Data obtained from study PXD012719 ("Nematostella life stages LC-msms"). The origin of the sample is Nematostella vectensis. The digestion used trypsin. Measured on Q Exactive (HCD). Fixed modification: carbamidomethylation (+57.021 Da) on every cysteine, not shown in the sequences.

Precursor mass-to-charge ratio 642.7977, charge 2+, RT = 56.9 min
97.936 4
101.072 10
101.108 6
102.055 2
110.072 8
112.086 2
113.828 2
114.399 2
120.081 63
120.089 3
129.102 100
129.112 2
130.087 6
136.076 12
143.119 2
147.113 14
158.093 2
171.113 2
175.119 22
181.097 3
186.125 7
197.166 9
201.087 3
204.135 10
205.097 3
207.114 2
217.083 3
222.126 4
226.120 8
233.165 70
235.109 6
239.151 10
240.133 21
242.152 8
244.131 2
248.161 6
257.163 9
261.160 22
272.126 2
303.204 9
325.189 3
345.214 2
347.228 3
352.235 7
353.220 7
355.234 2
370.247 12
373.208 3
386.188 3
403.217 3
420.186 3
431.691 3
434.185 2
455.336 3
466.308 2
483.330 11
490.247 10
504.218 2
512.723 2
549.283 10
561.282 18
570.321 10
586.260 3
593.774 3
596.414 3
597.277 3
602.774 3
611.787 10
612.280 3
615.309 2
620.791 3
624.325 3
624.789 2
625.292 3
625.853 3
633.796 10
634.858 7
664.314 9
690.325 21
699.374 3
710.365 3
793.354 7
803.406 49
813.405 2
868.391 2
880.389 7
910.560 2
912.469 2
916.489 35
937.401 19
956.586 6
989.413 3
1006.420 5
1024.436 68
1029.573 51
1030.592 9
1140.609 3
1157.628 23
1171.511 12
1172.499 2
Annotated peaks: 102.055 = Imm-E, 112.086 = Imm-R-NH3, 120.081 = Imm-F, 129.112 = Imm-R, 158.093 = y1-NH3, 175.119 = y1, 233.165 = a2, 261.160 = b2, 431.691 = y7-H2O^2+, 504.218 = y9-NH3^2+, 512.723 = y9^2+, 549.283 = y4, 586.260 = y10^2+, 633.796 = precursor-H2O^2+, 664.314 = y5, 793.354 = y6, 880.389 = y7, 937.401 = y8, 1006.420 = y9-H2O, 1024.436 = y9, 1171.511 = y10
Possible sequences:
1) IFSGSEDCTIR, probability 0.99
PTMs: only the fixed ones
Formula: C53H85N15O20S
Calculated monoisotopic mass: 1283.5816 Da
Organism: Nematostella vectensis
Observed mass: 1283.581 Da
Order not fixed by the main ion series: C8-I10